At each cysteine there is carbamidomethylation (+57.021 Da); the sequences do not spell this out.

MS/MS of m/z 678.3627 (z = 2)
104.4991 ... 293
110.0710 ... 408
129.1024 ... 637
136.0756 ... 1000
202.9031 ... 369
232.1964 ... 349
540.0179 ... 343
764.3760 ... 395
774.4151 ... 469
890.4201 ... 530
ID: KDIQPWQERR
Certainty: low
Peak assignments:
104.4991 ... 293 <unassigned>
110.0710 ... 408 <unassigned>
129.1024 ... 637 <unassigned>
136.0756 ... 1000 <unassigned>
202.9031 ... 369 <unassigned>
232.1964 ... 349 <unassigned>
540.0179 ... 343 <unassigned>
764.3760 ... 395 <unassigned>
774.4151 ... 469 <y5>
890.4201 ... 530 <unassigned>

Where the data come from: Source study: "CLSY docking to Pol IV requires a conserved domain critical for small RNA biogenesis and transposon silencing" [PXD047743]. Species sampled: Arabidopsis thaliana. Flower tissue immunoprecipitation, methanol/ammonium acetate precipitation, reduction, alkylation, trypsin digestion; Easy-nanoLC-1000 coupled to Q-Exactive Plus, data-dependent acquisition, 160 min gradient. Proteolysis was carried out with trypsin.